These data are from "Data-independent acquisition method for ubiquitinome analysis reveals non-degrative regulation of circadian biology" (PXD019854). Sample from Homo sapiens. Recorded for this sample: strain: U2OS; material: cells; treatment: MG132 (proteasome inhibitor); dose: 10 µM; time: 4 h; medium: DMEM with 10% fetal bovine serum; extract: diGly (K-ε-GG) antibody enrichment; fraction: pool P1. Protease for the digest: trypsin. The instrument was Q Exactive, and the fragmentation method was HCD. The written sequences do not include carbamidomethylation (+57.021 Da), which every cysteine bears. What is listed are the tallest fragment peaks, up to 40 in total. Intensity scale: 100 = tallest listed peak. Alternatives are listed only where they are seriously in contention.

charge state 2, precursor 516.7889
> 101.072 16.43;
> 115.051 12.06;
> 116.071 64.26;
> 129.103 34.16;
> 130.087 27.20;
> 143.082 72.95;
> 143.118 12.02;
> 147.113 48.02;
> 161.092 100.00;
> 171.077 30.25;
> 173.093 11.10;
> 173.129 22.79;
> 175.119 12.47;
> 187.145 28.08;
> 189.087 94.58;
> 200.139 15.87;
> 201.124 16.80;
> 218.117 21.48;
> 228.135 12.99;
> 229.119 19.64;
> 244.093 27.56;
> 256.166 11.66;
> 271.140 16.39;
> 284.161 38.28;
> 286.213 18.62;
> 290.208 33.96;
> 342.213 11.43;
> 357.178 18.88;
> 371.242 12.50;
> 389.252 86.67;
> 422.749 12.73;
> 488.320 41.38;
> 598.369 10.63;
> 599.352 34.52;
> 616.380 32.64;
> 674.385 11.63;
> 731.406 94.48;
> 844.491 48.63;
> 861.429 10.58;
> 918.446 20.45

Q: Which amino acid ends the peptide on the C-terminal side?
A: Lysine, K.

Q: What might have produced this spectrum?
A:
* STLDQVK(+114.04)K | 99%

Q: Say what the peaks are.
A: a2 = 161.092 | b2 = 189.087 | y5 = 731.406 | y2 = 389.252 | y6 = 844.491 | y1 = 147.113 | y3 = 488.320 | b3-H2O = 284.161 | y4-NH3 = 599.352 | y1-H2O = 129.103 | y4 = 616.380 | b2-H2O = 171.077 | int DQ = 244.093 | y1-NH3 = 130.087 | int LD = 229.119 | int LDQ = 357.178 | int LD-CO = 201.124 | immonium Q = 101.072 | int QV-CO = 200.139 | int QV = 228.135 | y6++ = 422.749 | y2-H2O = 371.242 | int VK(+114.04) = 342.213 | y4-H2O = 598.369

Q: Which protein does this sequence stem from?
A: Zinc finger matrin-type protein 2 (ZMAT2, Q96NC0), residues 117 to 124.